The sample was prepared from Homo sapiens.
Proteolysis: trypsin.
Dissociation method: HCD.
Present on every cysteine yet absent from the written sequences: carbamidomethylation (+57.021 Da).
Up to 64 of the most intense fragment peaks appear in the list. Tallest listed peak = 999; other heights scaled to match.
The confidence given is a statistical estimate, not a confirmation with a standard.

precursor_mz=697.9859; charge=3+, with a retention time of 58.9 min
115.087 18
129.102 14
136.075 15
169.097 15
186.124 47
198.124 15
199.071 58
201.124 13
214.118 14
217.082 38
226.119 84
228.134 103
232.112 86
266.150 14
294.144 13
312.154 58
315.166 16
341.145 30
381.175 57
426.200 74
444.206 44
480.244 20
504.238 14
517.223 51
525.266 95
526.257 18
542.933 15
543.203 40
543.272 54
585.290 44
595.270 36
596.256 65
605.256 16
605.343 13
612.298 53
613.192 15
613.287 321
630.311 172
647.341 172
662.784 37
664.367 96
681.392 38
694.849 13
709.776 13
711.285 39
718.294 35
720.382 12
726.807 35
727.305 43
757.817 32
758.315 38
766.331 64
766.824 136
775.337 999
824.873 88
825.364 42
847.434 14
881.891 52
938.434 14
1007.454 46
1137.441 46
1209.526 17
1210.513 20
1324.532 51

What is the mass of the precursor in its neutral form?
Evaluating 3 × (m/z − 1.00728) gives 2090.936 Da.

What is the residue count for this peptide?
18 residues in total.

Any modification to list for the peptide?
None to report.

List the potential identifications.
ESLNVPQDSDCQNSQSRK [near certain, 99%]

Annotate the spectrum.
129.102 is y1-H2O, 186.124 is internal-NV-CO, 198.124 is internal-PQ-CO, 199.071 is b2-H2O, 201.124 is internal-SL, 214.118 is internal-NV, 217.082 is b2, 226.119 is internal-PQ, 228.134 is internal-LN, 312.154 is b3-H2O, 315.166 is internal-SLN, 341.145 is internal-PQD, 426.200 is b4-H2O, 444.206 is b4, 504.238 is y8++, 525.266 is b5-H2O, 526.257 is b5-NH3, 543.203 is internal-PQDSD, 543.272 is b5, 596.256 is y10-H2O++, 605.256 is y10++, 605.343 is y5, 662.784 is y11++, 718.294 is y12-NH3++, 726.807 is y12++, 727.305 is y12++ isotope, 766.331 is y13-H2O++, 766.824 is y13-NH3++, 775.337 is y13++, 824.873 is y14++, 847.434 is y7, 881.891 is y15++, 938.434 is y16++, 1007.454 is y8, 1209.526 is y10, 1324.532 is y11

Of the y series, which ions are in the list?
y5, y7, y8, y10, y11, y12, y13, y14, y15 and y16.